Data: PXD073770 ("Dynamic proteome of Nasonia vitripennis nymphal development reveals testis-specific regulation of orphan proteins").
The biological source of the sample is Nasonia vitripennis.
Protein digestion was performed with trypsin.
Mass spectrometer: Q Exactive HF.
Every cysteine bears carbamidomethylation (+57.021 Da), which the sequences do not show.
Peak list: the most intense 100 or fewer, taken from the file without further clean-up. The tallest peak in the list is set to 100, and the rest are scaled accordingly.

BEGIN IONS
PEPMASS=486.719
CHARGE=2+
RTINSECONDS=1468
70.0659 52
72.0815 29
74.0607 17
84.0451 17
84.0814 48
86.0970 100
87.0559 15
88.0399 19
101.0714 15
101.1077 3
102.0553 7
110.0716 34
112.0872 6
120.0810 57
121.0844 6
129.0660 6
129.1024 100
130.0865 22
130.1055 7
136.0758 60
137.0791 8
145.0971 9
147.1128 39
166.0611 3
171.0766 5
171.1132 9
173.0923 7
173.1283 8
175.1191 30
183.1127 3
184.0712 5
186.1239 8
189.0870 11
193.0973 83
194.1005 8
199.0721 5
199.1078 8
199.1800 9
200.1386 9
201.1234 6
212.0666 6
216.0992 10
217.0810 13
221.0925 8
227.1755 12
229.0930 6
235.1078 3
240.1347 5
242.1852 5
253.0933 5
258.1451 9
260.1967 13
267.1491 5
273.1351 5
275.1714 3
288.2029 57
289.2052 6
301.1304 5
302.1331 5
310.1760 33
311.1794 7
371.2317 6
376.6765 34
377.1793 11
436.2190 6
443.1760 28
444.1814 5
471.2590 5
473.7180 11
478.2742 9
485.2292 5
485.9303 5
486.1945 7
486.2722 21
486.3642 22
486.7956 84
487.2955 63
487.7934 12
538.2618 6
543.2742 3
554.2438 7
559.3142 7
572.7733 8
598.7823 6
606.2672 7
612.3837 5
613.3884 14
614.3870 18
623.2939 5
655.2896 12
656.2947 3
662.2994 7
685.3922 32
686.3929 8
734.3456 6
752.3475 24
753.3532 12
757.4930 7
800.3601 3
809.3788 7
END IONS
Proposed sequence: GYPTEDYK
Confidence: confident, 99%
Chemical formula: C44H61N9O16 | Bond coverage: 5 of 7 | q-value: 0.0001 | Observed mass: 971.423 Da | Stretches of unproven order: G1-Y2, E5-D6
Assignments: 147.1128 -> y1, 310.1760 -> y2, 554.2438 -> y4, 655.2896 -> y5, 752.3475 -> y6, 376.6765 -> y6^2+, 221.0925 -> b2, 129.1024 -> y1-18, 130.0865 -> y1-17, 734.3456 -> y6-18, 193.0973 -> a2, 443.1760 -> int. PTED, 70.0659 -> imm. P, 74.0607 -> imm. T, 84.0451 -> imm. E-18, 84.0814 -> imm. K-17, 88.0399 -> imm. D, 101.1077 -> imm. K, 102.0553 -> imm. E, 136.0758 -> imm. Y, 130.1055 -> y1-18 13C, 137.0791 -> imm. Y 13C, 194.1005 -> a2 13C, 311.1794 -> y2 13C, 377.1793 -> y6^2+ 13C, 444.1814 -> int. PTED 13C, 656.2947 -> y5 13C, 753.3532 -> y6 13C